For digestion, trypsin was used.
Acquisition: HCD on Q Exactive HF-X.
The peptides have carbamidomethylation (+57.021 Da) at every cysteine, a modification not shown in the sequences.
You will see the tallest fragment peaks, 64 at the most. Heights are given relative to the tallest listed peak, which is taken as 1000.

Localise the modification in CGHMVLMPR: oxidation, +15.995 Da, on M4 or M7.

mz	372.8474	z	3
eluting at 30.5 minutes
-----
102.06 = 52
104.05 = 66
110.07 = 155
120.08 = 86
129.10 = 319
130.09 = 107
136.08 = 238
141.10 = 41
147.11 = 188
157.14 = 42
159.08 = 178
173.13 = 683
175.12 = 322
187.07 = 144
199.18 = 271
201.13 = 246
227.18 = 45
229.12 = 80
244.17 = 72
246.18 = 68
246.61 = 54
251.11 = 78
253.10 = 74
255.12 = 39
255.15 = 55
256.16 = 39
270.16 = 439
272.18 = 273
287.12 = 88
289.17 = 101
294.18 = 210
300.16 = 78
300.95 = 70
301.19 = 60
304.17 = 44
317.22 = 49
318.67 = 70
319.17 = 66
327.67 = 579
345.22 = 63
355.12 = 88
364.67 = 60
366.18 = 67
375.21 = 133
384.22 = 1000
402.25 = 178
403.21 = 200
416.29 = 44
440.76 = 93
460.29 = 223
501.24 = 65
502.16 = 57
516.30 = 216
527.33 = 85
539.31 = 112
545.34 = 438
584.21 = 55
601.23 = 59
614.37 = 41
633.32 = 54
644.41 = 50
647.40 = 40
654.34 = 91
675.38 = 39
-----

M4 fits y3 at 403.21, y4 at 516.30 and b5 at 601.23; the alternative, M7, fails to. The residue carrying it is M4: CGHM[Oxidation]VLMPR.

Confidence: secure, 99%
Explained peaks: 175.12 [y1]; 272.18 [y2]; 403.21 [y3]; 516.30 [y4]; 355.12 [b3]; 502.16 [b4]; 601.23 [b5]; 255.15 [y2-NH3]; 104.05 [imm. M]; 110.07 [imm. H]
Looks chimeric with: TVEVAVK (2+), giving 147.11 [y1]; 201.13 [b2]; 246.18 [y2]; 317.22 [y3]; 416.29 [y4]; 545.34 [y5]; 644.41 [y6]